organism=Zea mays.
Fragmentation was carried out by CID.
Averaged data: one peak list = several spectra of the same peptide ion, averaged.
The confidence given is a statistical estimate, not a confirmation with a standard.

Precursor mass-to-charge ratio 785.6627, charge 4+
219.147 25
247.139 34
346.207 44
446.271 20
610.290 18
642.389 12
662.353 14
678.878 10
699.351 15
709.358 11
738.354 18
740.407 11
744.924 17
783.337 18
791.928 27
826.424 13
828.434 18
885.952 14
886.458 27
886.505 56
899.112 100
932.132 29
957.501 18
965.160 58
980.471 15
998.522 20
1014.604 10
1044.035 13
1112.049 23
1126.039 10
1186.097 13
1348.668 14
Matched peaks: [(446.271, "y3+"), (642.389, "y5+"), (886.505, "y7+"), (1014.604, "y8+"), (678.878, "y11++"), (791.928, "y13++"), (957.501, "y16++"), (1112.049, "y19++"), (828.434, "y21+++"), (899.112, "y23+++"), (932.132, "y24+++"), (699.351, "y24++++"), (965.160, "y25+++"), (247.139, "b2+"), (346.207, "b3+"), (219.147, "a2+"), (610.290, "internal-PDLFH"), (740.407, "internal-PFPVWI")]
ID: FVVVPDLFHGDPYAPENVEKPFPVWIK
Probability correct: 99%
Elemental formula: C154H219N33O38
Calculated monoisotopic mass: 3138.6219 Da